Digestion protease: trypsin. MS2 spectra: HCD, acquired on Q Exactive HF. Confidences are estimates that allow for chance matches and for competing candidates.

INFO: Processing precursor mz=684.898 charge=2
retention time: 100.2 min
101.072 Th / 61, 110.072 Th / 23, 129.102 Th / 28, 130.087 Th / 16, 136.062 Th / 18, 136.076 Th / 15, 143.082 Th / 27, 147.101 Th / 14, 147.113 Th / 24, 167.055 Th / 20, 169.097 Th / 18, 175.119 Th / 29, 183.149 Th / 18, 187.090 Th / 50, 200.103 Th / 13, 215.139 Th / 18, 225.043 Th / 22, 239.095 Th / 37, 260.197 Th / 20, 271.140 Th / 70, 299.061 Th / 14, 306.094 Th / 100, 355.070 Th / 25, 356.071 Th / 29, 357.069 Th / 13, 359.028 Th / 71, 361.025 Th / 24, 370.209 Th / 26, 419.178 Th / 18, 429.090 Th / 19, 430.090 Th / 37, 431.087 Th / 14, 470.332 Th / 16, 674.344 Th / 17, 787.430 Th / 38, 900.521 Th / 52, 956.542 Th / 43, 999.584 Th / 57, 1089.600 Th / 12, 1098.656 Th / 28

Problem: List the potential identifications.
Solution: AAQVVLIQEEIR (confident, 99%)

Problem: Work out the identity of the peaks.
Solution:
271.140 b3
101.072 Q immonium
999.584 y8
900.521 y7
787.430 y6
175.119 y1
1098.656 y9
143.082 b2
370.209 b4
674.344 y5

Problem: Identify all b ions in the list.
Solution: b2, b3 and b4.